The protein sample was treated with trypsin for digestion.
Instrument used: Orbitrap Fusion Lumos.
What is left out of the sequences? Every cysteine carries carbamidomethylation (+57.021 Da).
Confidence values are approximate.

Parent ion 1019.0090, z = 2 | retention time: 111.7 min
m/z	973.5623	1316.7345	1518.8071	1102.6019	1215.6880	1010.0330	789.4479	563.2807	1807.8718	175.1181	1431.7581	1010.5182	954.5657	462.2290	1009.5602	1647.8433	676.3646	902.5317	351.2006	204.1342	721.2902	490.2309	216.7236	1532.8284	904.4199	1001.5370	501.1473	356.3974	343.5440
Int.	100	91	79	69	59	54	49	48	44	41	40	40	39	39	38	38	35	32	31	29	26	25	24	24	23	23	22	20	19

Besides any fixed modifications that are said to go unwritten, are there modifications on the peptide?
No.

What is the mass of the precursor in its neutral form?
A neutral mass of 2036.003 Da follows from (m/z − 1.00728) × 2.

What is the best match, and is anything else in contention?
KTCESDTLEALLLTASER
How sure: 0.99

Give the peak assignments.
{"175.1181": "y1", "462.2290": "y4", "563.2807": "y5", "676.3646": "y6", "721.2902": "b6", "789.4479": "y7", "902.5317": "y8", "973.5623": "y9", "1010.5182": "parent-NH3^2", "1102.6019": "y10", "1215.6880": "y11", "1316.7345": "y12", "1431.7581": "y13", "1518.8071": "y14", "1647.8433": "y15", "1807.8718": "y16"}

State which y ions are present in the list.
y1, y4, y5, y6, y7, y8, y9, y10, y11, y12, y13, y14, y15 and y16.